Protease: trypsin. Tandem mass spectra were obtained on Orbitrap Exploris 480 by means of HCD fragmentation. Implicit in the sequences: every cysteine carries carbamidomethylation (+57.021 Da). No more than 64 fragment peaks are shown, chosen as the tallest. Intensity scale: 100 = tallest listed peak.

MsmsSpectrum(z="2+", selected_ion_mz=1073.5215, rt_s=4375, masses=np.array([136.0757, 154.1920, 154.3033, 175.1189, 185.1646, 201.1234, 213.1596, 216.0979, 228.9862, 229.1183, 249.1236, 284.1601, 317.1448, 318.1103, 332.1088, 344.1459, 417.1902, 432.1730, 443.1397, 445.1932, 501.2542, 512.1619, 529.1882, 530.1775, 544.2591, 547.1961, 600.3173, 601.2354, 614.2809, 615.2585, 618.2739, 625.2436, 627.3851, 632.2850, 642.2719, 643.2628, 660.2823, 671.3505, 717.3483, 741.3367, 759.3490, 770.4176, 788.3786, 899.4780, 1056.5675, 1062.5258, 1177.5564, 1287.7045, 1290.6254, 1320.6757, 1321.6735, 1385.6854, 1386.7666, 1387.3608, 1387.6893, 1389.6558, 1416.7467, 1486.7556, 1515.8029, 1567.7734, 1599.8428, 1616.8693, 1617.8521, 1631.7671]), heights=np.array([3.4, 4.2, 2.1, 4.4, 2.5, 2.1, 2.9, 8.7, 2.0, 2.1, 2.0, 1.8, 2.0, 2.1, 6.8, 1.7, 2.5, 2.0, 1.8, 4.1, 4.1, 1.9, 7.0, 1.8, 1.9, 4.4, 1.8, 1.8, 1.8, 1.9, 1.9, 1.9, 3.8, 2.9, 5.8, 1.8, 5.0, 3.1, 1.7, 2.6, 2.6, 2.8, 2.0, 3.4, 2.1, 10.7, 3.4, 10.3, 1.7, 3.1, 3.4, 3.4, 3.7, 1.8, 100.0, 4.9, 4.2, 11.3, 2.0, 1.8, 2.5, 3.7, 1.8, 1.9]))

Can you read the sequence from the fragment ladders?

A neutral mass of 2145.028 Da follows from the precursor at m/z 1073.5215 with charge 2+.

y ladder, read from the C-terminal end, beginning with water plus a proton (19.018):
y1 175.1189: +156.1011 = R
y 600.3173: +425.1984 = an unassigned stretch
y 671.3505: +71.0332 = A
y 770.4176: +99.0671 = V
y 1062.5258: +292.1082 = a gap (could be E + Y, in either order)
y 1177.5564: +115.0306 = D
y 1290.6254: +113.0690 = L/I
y 1387.6893: +97.0639 = P
y 1486.7556: +99.0663 = V
y 1599.8428: +113.0872 = L/I
Gap between the last y ion and the whole peptide (MH+): 546.19 = an unassigned stretch

Here is the b series, read from the N-terminus and starting from a proton (1.007):
b2 216.0979: +215.0906 = a gap (could be N + T, or Q + S, in either order)
b3 317.1448: +101.0469 = T
b4 432.1730: +115.0282 = D
b5 547.1961: +115.0231 = D
b6 660.2823: +113.0862 = L/I
b7 759.3490: +99.0667 = V

Result: <gap 215.0906>TDDLVPLD<gap 292.1082>VA<gap 425.1984>R, incomplete where a mass is shown. Mass does not tell L from I, so L stands for either.

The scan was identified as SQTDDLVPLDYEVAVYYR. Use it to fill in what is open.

- SQ: calculated 215.091, observed 215.0906
- YE: calculated 292.106, observed 292.1082
- VYY: calculated 425.195, observed 425.1984
Calculated mass 2145.027 Da; observed 2145.028 Da.

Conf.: secure, 99%
Peak assignments:
imm(Y): 136.0757
y1: 175.1189
int LV-CO: 185.1646
int DL-CO: 201.1234
int LV: 213.1596
b2: 216.0979
int DL: 229.1183
b3: 317.1448
int TDD: 332.1088
int DDL: 344.1459
b4: 432.1730
int TDDL: 445.1932
b5-H2O: 529.1882
b5-NH3: 530.1775
b5: 547.1961
y4: 600.3173
int PLDYE: 618.2739
a6: 632.2850
b6-H2O: 642.2719
b6-NH3: 643.2628
b6: 660.2823
y5: 671.3505
int PLDYEV: 717.3483
b7-H2O: 741.3367
b7: 759.3490
y6: 770.4176
y8: 1062.5258
y9: 1177.5564
y10: 1290.6254
y11: 1387.6893
y12: 1486.7556
y13: 1599.8428